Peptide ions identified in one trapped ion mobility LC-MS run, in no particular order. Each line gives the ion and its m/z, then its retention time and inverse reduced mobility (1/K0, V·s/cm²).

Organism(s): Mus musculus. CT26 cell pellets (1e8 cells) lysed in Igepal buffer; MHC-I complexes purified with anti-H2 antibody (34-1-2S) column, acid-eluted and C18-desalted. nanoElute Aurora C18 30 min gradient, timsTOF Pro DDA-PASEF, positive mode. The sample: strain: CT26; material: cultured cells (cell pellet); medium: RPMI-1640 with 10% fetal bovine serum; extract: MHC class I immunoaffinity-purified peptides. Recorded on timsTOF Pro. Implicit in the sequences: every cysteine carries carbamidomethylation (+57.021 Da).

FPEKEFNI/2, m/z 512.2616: 19.9 min, 1/K0 0.854
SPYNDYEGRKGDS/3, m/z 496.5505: 9.5 min, 1/K0 0.816
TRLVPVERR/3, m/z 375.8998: 9.2 min, 1/K0 0.756
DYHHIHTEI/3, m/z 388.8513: 10.9 min, 1/K0 0.709
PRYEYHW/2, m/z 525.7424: 14.0 min, 1/K0 0.874
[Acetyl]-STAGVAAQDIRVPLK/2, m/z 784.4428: 20.7 min, 1/K0 1.159
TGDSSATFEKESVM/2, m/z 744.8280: 16.2 min, 1/K0 1.036
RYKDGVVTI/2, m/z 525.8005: 12.8 min, 1/K0 0.921
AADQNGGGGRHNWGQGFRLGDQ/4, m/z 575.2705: 14.3 min, 1/K0 0.840
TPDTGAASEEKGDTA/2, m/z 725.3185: 9.6 min, 1/K0 1.003
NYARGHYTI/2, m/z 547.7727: 10.1 min, 1/K0 0.926
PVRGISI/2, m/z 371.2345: 15.9 min, 1/K0 0.760
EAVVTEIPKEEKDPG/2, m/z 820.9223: 15.3 min, 1/K0 1.109
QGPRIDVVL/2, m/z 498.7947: 21.0 min, 1/K0 0.861
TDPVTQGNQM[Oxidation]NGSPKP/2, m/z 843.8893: 10.5 min, 1/K0 1.100
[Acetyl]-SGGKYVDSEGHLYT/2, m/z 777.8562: 15.9 min, 1/K0 1.071
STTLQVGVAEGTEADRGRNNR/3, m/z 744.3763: 12.0 min, 1/K0 1.019
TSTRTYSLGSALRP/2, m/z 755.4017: 15.2 min, 1/K0 1.062
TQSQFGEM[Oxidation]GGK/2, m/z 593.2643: 3.8 min, 1/K0 0.904
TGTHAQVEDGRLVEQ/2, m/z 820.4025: 11.4 min, 1/K0 1.086
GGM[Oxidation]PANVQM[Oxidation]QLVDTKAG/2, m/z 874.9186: 14.7 min, 1/K0 1.101
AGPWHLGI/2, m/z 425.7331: 21.8 min, 1/K0 0.799
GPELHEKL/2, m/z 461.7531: 12.8 min, 1/K0 0.848
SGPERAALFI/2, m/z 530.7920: 21.0 min, 1/K0 0.856
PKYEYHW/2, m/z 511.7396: 13.9 min, 1/K0 0.873
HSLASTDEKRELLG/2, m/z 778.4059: 12.2 min, 1/K0 1.142
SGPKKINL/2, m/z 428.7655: 8.6 min, 1/K0 0.821
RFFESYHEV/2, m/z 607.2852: 14.9 min, 1/K0 0.951
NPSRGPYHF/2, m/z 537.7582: 10.6 min, 1/K0 0.897
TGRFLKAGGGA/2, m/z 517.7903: 9.0 min, 1/K0 0.874
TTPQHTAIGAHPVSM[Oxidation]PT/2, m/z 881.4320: 11.0 min, 1/K0 1.119
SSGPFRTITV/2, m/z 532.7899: 19.6 min, 1/K0 0.862
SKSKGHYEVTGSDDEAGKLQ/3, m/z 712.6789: 9.7 min, 1/K0 0.910
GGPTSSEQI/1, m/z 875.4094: 12.2 min, 1/K0 0.972
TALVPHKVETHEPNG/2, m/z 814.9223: 9.9 min, 1/K0 1.129
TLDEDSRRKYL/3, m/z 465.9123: 10.9 min, 1/K0 0.761
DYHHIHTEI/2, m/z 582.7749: 10.9 min, 1/K0 0.931
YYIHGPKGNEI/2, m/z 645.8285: 13.5 min, 1/K0 0.977
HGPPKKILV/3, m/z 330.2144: 9.3 min, 1/K0 0.735
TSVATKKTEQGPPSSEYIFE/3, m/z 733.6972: 16.8 min, 1/K0 0.939
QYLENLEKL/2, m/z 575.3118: 21.0 min, 1/K0 0.925
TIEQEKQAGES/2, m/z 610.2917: 3.5 min, 1/K0 0.934
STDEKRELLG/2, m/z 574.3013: 10.4 min, 1/K0 0.938
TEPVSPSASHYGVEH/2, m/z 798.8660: 11.9 min, 1/K0 1.068
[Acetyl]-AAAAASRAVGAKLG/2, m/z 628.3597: 17.4 min, 1/K0 0.997
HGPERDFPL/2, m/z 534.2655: 14.4 min, 1/K0 0.870